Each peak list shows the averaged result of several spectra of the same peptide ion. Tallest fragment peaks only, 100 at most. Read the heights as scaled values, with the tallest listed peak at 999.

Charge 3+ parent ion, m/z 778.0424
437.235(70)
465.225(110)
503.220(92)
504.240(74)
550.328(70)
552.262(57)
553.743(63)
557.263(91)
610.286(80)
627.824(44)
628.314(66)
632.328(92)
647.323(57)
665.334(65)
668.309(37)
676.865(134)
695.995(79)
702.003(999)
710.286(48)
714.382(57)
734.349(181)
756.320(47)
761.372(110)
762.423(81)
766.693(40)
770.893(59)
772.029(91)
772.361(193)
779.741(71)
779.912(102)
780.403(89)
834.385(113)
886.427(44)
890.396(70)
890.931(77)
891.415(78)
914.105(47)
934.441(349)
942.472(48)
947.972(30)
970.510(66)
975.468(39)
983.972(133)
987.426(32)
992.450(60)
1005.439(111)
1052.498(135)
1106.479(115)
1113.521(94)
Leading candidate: MPHVSLLYGDLTDEEKEEAR
Posterior probability: 99%
Mods: none
Molecular formula: C100H158N26O36S
Monoisotopic mass: 2331.1053 Da
Backbone bonds with an ion: 13 of 19
Order not shown by the fragments: L7-D10, E17-R20
Assignments: y18^3 702.003, y16^2 934.441, p-NH3^3 772.361, y19^3 734.349, y18^2 1052.498, y17^2 983.972, y9 1106.479, y14^2 834.385, y8 1005.439, y6 761.372, b4 465.225, b10 1113.521, y5 632.328, y8^2 503.220, b10^2 557.263, p-H2O^3 772.029, y10^2 610.286, y15^2 890.931, y4 504.240, a4 437.235, y7 890.396, b6 665.334, y9^2 553.743, b6-H2O 647.323, b5 552.262, y17-NH3^2 975.468, y8-H2O 987.426

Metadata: The sample was prepared from Zea mays. Dissociation method: CID.